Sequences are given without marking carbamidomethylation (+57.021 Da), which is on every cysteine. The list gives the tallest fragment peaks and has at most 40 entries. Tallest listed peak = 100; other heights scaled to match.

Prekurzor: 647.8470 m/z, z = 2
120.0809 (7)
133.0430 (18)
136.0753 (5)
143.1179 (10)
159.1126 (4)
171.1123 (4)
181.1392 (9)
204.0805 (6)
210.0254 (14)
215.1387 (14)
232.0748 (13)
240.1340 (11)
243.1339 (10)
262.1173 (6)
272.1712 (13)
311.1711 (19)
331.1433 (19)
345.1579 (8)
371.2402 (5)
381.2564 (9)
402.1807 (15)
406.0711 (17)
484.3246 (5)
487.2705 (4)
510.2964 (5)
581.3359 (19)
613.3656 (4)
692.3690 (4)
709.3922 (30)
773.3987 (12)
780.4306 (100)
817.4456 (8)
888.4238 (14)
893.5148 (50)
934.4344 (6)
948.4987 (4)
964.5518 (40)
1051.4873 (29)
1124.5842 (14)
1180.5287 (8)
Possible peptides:
#1 GLCAIAQAESLR(+6.02) | 0.99
Modifications: a heavy SILAC label on R12
Elemental formula: C47[13C]6H93N17O18S
Mass error: -0.9 ppm
Share of listed intensity explained: 63%
Bond coverage: 9 of 11
Measured neutral mass: 1293.679 Da
Order not fixed by the main ion series: G1-L2, S10-L11
Peak labels:
* 181.1392 = y1 +R(+6.02)
* 381.2564 = y3 +SL
* 510.2964 = y4 +E
* 581.3359 = y5 +A
* 709.3922 = y6 +Q
* 780.4306 = y7 +A
* 893.5148 = y8 +I
* 964.5518 = y9 +A
* 1124.5842 = y10 +C
* 171.1123 = b2 +GL
* 331.1433 = b3 +C
* 402.1807 = b4 +A
* 692.3690 = y6-NH3
* 143.1179 = a2
* 204.0805 = int CA-CO
* 232.0748 = int CA
* 345.1579 = int LCA
* 133.0430 = imm. C(cam)

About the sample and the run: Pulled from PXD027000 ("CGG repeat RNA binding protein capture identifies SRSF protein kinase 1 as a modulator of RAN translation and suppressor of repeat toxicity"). In terms of species, the sample is from Homo sapiens. Conditions of this sample: strain: HEK293T; material: cells; extract: FLAG pull-down of PP7-tagged RNA. The proteins underwent trypsin digestion. Fragmentation: HCD; instrument: Orbitrap Fusion.